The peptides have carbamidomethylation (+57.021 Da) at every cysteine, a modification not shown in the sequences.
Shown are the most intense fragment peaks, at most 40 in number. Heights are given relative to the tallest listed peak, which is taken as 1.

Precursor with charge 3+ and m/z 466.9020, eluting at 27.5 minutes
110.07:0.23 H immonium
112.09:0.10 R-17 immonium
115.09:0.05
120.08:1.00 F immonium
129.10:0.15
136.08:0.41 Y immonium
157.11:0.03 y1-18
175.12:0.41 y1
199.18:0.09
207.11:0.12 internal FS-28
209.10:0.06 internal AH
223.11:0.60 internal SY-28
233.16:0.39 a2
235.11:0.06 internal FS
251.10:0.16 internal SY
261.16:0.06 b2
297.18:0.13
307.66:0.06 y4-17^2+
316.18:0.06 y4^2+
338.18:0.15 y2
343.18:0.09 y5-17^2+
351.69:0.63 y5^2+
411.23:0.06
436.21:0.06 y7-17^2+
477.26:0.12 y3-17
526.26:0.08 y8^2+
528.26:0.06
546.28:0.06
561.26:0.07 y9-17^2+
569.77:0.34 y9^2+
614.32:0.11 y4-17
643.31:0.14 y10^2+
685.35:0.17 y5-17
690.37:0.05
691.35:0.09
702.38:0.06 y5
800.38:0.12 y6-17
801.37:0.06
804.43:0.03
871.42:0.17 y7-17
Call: IFSYADAHRYR - high
Mods: none; Monoisotopic mass: 1397.6840 Da; Precursor mass error: +0.1 ppm; Matched intensity: 88%; Cleavages seen: 7 of 10; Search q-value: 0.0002; Precursor neutral mass: 1397.684 Da; Order taken from the database: Y4-D6, H8-R9

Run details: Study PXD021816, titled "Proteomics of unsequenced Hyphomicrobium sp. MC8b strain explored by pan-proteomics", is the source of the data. The biological source of the sample is Hyphomicrobium sp. MC8b. Conditions of this sample: strain: MC8b; material: cells; medium: mineral minimal medium; time: exponential phase; genome: PRJEB40967. Enzymatic digestion was performed using trypsin. Acquisition instrument: Q Exactive HF.